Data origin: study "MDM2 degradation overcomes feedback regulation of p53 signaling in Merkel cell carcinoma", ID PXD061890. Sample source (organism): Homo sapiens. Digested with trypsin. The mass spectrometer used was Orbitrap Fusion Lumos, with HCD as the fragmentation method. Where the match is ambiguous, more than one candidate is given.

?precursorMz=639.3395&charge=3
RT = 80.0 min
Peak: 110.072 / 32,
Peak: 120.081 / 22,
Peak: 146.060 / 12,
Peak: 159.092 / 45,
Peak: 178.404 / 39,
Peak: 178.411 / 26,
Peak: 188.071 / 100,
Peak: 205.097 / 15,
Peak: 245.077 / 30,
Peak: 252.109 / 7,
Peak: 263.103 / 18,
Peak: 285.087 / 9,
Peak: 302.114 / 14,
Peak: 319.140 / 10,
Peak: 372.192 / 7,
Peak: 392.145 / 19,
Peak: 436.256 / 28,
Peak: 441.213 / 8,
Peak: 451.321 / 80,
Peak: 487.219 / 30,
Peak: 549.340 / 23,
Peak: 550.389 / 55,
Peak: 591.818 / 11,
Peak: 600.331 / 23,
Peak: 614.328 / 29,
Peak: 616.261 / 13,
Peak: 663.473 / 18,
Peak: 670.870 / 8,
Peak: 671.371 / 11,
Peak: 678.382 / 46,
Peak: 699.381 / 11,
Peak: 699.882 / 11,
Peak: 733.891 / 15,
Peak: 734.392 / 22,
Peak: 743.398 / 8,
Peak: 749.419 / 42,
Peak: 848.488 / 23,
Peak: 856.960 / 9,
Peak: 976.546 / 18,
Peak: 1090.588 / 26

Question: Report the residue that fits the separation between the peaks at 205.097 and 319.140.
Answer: Between the peaks lies a gap of 114.043, matching asparagine (N), for which the residue mass is 114.043.

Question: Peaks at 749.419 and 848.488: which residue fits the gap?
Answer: With a residue mass of 99.068, valine (V) matches the gap of 99.069.

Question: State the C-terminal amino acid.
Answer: Tryptophan, W.

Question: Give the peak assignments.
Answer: y1 +W (205.097) | y2 +N (319.140) | b1 +[+304.2071]-M (436.256) | b2 +I (549.340) | b3 +E (678.382) | b4 +A (749.419) | b5 +V (848.488) | b6 +Q (976.546) | b7 +N (1090.588) | b8 2+ +H (614.328) | b9 2+ +I (670.870) | b10 2+ +G (699.381) | y2-NH3 (302.114) | b11-H2O 2+ (733.891) | int. NH (252.109) | imm(H) (110.072) | imm(W) (159.092) | b9 2+ M+1 (671.371) | b10 2+ M+1 (699.882) | b11-H2O 2+ M+1 (734.392)

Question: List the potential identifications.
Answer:
1) [+304.2071]-MIEAVQNHIGSLNW	99%

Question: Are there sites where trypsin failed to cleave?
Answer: Zero.

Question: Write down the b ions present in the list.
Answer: b1, b2, b3, b4, b5, b6, b7, b8, b9 and b10.

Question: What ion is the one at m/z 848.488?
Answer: Ion: b5. m/z: 848.488. Corresponds to the first 5 residues (MIEAV), charge 1+.